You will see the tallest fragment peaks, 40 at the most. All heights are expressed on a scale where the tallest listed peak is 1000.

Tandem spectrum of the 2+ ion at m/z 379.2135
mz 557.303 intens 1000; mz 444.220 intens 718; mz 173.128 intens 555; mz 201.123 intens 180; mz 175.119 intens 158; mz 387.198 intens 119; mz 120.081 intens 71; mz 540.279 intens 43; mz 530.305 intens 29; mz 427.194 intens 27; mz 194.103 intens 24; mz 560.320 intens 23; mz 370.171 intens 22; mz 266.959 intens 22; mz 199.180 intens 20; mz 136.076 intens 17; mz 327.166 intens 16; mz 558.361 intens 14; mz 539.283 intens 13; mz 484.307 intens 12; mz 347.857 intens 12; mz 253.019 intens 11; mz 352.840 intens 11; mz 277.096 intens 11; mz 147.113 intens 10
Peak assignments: [(175.119, "y1"), (387.198, "y3"), (444.220, "y4"), (557.303, "y5"), (201.123, "b2"), (370.171, "y3-NH3"), (427.194, "y4-NH3"), (540.279, "y5-NH3"), (173.128, "a2")]
Candidate: SLIGPDR
Confidence in the match: 0.90
Chemical formula: C32H56N10O11 | Precursor error: -0.7 ppm | Matched intensity: 90% | Bonds covered: 4 of 6 | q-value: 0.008 | Residues whose order the peaks leave open: S1-L2, P5-D6

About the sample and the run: Organism(s): Arabidopsis thaliana. Sample conditions: strain: Col-0; extract: anti-YFP co-immunoprecipitate. Digestion: trypsin. Spectra were acquired on Q Exactive. Charge deconvolution was applied to those fragments whose charge was readable.